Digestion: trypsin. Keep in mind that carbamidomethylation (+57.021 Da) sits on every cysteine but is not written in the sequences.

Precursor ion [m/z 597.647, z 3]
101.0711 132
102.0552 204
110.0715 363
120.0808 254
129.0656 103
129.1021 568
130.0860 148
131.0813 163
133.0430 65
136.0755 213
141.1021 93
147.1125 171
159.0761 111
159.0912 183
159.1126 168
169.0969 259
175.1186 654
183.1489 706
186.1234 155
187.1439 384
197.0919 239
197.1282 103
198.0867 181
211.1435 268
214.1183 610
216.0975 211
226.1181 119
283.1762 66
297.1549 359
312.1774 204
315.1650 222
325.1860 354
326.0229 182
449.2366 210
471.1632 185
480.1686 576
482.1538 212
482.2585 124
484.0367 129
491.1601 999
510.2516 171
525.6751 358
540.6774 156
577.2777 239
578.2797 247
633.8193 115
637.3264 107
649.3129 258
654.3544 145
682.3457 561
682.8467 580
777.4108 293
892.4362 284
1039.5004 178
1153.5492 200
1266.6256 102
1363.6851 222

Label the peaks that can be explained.
175.12 is y1 +R, 312.18 is y2 +H, 449.24 is y3 +H, 578.28 is y4 +E, 649.31 is y5 +A, 777.41 is y6 +K, 892.44 is y7 +D, 1039.50 is y8 +F, 1153.55 is y9 +N, 577.28 is y9^2+, 1266.63 is y10 +L, 633.82 is y10^2+, 1363.69 is y11 +P, 682.35 is y11^2+, 214.12 is b2 +VN, 315.17 is b3 +T, 197.09 is b2-17, 297.15 is b3-18, 186.12 is a2, 183.15 is int LP-28, 198.09 is int NT-18, 211.14 is int LP, 216.10 is int NT, 325.19 is int PLN, 102.06 is imm(E), 110.07 is imm(H), 120.08 is imm(F), 682.85 is y11^2+ iso1

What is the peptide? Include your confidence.
VNTLPLNFDKAEHHR
Posterior probability: 0.99